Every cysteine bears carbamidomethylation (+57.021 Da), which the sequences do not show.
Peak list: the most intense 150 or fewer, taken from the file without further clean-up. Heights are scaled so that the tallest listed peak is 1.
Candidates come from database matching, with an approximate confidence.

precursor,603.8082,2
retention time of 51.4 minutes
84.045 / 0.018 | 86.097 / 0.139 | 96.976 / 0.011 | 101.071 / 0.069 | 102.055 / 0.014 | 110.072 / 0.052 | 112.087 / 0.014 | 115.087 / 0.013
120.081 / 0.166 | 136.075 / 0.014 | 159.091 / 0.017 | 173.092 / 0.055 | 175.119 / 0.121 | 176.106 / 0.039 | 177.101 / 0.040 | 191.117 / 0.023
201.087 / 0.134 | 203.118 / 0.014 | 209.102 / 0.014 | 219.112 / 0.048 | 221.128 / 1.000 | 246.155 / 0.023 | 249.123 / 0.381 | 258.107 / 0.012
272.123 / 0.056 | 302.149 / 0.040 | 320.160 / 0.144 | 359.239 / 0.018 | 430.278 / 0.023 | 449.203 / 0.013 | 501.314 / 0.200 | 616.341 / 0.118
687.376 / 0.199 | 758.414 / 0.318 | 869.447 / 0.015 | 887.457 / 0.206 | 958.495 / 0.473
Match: TFAEAADAALAR - near certain, 99%
Formula: C52H83N15O18
Calculated mass: 1205.6041 Da
Intensity explained: 93%
Bonds covered: 10 of 11
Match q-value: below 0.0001
Measured neutral mass: 1205.602 Da
Order not fixed by the main ion series: T1-F2
Peak annotations:
- 84.045: immonium E-H2O
- 86.097: immonium L/I
- 102.055: immonium E
- 112.087: immonium R-NH3
- 120.081: immonium F
- 173.092: int. AE-CO
- 175.119: y1
- 191.117: int. FA-CO
- 201.087: int. AE
- 219.112: int. FA
- 221.128: a2
- 246.155: y2
- 249.123: b2
- 258.107: int. AAD
- 272.123: int. AEA
- 302.149: b3-H2O
- 320.160: b3
- 359.239: y3
- 430.278: y4
- 449.203: b4
- 501.314: y5
- 616.341: y6
- 687.376: y7
- 758.414: y8
- 869.447: y9-H2O
- 887.457: y9
- 958.495: y10

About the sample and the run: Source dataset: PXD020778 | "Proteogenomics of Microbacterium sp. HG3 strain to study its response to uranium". The analysed material came from Microbacterium sp. The protease used was trypsin. Recorded on Q Exactive HF.